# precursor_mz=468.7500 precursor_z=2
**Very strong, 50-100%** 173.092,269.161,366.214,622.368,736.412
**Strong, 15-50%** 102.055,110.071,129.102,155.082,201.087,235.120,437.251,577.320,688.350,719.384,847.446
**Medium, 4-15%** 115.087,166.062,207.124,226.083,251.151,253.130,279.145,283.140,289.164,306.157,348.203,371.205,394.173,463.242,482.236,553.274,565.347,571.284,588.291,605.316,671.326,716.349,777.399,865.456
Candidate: AENGKAPHL [99%]
Mods: none
Backbone bonds with an ion: 7 of 8
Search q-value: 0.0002
From protein: Ankyrin repeat domain-containing protein 13C (ANKRD13C, Q8N6S4)
Protein positions: 428-436
Residues whose order the peaks leave open: H8-L9
Marked peaks: {"269.161": "y2", "366.214": "y3", "437.251": "y4", "565.347": "y5", "622.368": "y6", "736.412": "y7", "865.456": "y8", "201.087": "b2", "571.284": "b6", "251.151": "y2-H2O", "348.203": "y3-H2O", "719.384": "y7-NH3", "847.446": "y8-H2O", "482.236": "b5-H2O", "553.274": "b6-H2O", "173.092": "a2", "207.124": "int(PH-CO)", "235.120": "int(PH)", "306.157": "int(APH)", "371.205": "int(NGKA)", "102.055": "Imm-E", "110.071": "Imm-H"}

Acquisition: Organism of origin: Homo sapiens. No protease step here; the peptides were measured undigested. Mass spectrometer: Orbitrap Fusion.